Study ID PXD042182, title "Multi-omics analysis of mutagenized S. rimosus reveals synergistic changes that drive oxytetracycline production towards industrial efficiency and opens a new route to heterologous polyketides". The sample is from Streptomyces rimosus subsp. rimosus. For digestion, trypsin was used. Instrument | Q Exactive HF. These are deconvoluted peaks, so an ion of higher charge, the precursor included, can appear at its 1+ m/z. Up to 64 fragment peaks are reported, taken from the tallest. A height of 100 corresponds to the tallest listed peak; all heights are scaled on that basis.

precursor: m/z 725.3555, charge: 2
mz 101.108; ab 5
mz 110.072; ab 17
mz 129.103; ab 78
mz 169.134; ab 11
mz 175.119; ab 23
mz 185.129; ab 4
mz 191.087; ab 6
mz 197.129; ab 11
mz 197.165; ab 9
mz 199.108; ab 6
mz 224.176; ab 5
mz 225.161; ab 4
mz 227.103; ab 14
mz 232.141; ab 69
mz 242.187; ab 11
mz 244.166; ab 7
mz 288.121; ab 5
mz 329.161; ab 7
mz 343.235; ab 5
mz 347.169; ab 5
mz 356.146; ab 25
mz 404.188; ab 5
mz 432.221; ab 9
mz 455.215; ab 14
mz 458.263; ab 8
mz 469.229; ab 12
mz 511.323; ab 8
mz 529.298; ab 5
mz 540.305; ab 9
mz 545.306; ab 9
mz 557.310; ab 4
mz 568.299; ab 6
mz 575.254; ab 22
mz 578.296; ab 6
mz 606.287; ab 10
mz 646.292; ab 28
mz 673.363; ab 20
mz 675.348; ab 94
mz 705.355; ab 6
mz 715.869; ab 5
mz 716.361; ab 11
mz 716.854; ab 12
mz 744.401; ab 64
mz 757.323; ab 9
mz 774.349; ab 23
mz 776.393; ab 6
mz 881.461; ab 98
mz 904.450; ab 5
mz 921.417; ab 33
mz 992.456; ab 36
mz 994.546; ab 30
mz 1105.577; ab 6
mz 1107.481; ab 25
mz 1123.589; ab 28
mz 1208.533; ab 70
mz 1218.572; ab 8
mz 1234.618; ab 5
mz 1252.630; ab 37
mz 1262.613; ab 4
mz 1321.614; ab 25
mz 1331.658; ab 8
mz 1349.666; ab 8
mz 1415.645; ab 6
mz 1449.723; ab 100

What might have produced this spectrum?
* KLTDAFQAGNGN[Deamidated]GR, high

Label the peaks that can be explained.
a1	101.108
y1	175.119
b2-H2O	224.176
b2-NH3	225.161
y2	232.141
b2	242.187
int TDA	288.121
b3	343.235
y3	347.169
y4	404.188
b4	458.263
b5	529.298
y6	575.254
y7	646.292
p-H2O++	716.361
y8-NH3	757.323
y8	774.349
y9	921.417
y10	992.456
y11	1107.481
y12	1208.533
b12	1218.572
y13	1321.614